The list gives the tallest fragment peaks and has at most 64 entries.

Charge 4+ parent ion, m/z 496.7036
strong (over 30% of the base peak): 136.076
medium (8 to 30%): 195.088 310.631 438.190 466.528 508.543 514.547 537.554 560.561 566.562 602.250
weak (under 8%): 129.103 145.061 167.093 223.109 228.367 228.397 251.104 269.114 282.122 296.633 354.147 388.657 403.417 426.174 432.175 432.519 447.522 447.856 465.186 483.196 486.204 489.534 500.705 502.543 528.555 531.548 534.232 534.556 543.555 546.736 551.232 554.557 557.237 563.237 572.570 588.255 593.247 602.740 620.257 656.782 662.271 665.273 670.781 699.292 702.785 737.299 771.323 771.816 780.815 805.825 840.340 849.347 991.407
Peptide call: HGSGSGHSSSHGQHGSGSSYS
Estimated confidence: 0.99
Elemental formula: C77H110N30O33
Monoisotopic mass: 1982.7852 Da
Precursor mass error: +0.1 ppm
Share of listed intensity explained: 58%
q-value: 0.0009
Peptide ends: one end was not made by the enzyme
Peak assignments: 136.076 [imm Y], 195.088 [b2], 514.547 [b17+++], 310.631 [b7++], 466.528 [b15+++], 602.250 [b13++], 354.147 [b8++], 543.555 [b18+++], 483.196 [b6], 670.781 [b14++], 269.114 [y2], 849.347 [b19-H2O++], 432.175 [b10-H2O++], 593.247 [b13-H2O++], 465.186 [b6-H2O], 699.292 [b15++], 388.657 [b9-H2O++], 447.856 [b14+++ 13C], 447.522 [b14+++], 771.323 [b17++], 167.093 [a2], 662.271 [b14-NH3++], 620.257 [b7], 805.825 [b18-H2O++], 251.104 [y2-H2O], 500.705 [b11-H2O++], 282.122 [b3], 145.061 [GS internal], 426.174 [b5], 572.570 [b19+++]

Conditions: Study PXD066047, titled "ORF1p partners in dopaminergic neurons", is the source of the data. Species in the dataset: Homo sapiens and Mus musculus. enzyme=trypsin. These are HCD spectra acquired on Orbitrap Exploris 480.